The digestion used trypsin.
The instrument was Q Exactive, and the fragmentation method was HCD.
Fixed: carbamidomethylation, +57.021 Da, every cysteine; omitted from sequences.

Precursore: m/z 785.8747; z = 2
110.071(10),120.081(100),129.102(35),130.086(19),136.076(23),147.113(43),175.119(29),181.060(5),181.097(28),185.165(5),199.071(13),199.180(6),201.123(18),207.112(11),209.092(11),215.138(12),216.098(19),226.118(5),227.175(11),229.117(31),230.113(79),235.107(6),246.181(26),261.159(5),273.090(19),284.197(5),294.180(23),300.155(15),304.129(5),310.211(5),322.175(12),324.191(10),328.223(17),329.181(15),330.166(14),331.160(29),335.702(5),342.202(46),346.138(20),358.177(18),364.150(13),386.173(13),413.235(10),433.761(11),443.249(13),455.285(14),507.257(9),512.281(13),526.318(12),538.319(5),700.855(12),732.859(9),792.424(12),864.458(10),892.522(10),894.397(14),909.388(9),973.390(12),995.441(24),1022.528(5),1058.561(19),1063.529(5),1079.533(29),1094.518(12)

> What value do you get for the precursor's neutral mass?
The calculation (m/z − 1.00728) × 2 returns 1569.735 Da.

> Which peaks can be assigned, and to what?
147.113 y1, 246.181 y2, 507.257 y4, 894.397 y8, 995.441 y9, 1094.518 y10, 364.150 b3, 129.102 y1-H2O, 130.086 y1-NH3, 199.071 b2-H2O, 346.138 b3-H2O, 120.081 imm. F

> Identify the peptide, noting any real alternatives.
ESFLVTGSQDCTVK (99%)
Likely also present: SQLLAPPPPSAPPGNK (2+), giving 216.098 b2, 329.181 b3, 512.281 y5, 864.458 y9, 1058.561 y11